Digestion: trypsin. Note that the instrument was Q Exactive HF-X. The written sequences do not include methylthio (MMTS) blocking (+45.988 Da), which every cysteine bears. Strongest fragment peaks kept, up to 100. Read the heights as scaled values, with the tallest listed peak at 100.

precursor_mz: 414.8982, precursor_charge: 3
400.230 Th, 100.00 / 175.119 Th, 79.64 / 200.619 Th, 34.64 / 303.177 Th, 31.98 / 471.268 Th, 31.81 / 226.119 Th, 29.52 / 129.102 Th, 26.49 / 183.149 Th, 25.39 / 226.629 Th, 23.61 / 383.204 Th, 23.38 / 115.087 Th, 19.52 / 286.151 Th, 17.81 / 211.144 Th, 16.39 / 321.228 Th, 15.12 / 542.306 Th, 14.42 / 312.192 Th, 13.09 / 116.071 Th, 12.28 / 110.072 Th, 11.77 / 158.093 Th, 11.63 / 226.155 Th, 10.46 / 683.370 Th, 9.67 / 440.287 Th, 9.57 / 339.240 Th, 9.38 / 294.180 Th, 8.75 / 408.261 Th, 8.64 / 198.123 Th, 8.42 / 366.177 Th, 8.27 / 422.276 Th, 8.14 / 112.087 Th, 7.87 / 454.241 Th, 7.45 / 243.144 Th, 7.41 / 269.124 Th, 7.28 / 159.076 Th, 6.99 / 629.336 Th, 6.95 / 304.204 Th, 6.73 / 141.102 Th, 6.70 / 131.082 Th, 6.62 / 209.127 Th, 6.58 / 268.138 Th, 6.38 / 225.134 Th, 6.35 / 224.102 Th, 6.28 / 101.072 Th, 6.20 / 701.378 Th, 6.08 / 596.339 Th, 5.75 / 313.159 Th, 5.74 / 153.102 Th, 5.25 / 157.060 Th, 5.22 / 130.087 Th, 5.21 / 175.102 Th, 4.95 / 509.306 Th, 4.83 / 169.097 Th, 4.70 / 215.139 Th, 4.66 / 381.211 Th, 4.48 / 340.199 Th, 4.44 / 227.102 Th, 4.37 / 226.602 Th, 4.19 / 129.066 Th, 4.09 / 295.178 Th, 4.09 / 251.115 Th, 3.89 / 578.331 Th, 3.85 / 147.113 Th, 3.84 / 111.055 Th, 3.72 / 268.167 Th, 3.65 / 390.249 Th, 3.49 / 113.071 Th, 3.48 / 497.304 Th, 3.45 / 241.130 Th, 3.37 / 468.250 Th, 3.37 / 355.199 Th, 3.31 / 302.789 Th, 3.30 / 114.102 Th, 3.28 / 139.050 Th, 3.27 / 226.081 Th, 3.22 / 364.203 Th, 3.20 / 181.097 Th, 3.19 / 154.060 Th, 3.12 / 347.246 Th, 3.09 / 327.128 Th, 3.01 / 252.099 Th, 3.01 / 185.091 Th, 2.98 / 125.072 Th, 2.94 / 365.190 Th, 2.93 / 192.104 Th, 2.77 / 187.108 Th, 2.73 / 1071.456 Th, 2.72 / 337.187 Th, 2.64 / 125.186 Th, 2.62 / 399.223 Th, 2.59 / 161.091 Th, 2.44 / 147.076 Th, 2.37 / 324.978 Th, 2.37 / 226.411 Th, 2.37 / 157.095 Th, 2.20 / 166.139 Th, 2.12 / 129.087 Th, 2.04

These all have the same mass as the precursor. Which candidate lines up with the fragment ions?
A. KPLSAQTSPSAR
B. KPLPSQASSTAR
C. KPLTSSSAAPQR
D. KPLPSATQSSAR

C, sequence KPLTSSSAAPQR. Series b and y, matched ions: 4 for A, 3 for B, 11 for C and 3 for D.

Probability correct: 99%
Peak identities: imm. Q (101.072) | imm. R-17 (112.087) | internal SA-28 (131.082) | internal AP-28 (141.102) | y1-17 (158.093) | internal SA (159.076) | internal AP (169.097) | y1 (175.119) | internal PL-28 (183.149) | y3-17^2+ (192.104) | internal PQ-28 (198.123) | y3^2+ (200.619) | b2-17 (209.127) | internal PL (211.144) | internal LT (215.139) | internal PQ (226.119) | b2 (226.155) | y2-17 (286.151) | internal PLT-18 (294.180) | y2 (303.177) | internal PLT (312.192) | b3-18 (321.228) | b3 (339.240) | y3-17 (383.204) | internal PLTS (399.223) | y3 (400.230) | b4-18 (422.276) | b4 (440.287) | y4-17 (454.241) | y4 (471.268) | b5-18 (509.306) | y5 (542.306) | b6-18 (596.339) | y6 (629.336) | b7-18 (683.370) | b7 (701.378)